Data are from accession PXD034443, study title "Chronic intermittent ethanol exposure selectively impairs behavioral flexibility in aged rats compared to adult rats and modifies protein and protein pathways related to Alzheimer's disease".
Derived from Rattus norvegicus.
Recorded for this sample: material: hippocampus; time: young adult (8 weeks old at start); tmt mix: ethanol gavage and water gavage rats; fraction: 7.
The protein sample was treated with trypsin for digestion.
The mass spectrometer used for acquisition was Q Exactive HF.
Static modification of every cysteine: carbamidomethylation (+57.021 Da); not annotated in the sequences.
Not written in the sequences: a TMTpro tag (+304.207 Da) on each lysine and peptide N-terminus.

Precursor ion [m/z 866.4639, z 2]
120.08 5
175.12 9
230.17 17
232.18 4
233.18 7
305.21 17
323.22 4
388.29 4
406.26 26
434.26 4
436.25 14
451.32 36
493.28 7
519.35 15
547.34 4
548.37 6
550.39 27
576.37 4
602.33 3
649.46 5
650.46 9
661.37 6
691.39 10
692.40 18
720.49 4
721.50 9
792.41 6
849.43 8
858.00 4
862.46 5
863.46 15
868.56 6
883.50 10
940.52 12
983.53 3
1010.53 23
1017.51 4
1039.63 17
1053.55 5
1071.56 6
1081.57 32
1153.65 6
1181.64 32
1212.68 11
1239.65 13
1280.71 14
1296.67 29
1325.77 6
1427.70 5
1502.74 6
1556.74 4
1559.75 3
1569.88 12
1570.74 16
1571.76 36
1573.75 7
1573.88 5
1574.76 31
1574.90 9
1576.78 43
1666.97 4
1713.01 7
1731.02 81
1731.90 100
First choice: MGPAMGPALGAGIER, 0.90
Modifications: only the fixed ones
Elemental formula: C68[13C]7H127N19[15N]2O21S2
Calculated mass: 1730.9132 Da
Mass error: +0.0 ppm
Explained intensity: 16%
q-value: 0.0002
From protein: Heterogeneous nuclear ribonucleoprotein M (Hnrnpm, Q62826)
Position in protein: 552-566
Measured neutral mass: 1730.913 Da
Interpreted peaks:
y1+: 175.12
y6+: 602.33
y9+: 883.50
y10+: 940.52
y11+: 1071.56
y13+: 1239.65
y14+: 1296.67
b1+: 436.25
b2+: 493.28
b4+: 661.37
b5+: 792.41
b6+: 849.43
b8+: 1017.51
y11-H2O+: 1053.55
cleaved tag: 305.21
Likely interfering peptide: TIGDGNFAVVK (2+), giving y1+ 451.32, b2+ 519.35, y2+ 550.39, b3+ 576.37, y3+ 649.46, b4+ 691.39, y4+ 720.49, b6+ 862.46, y8+ 1153.65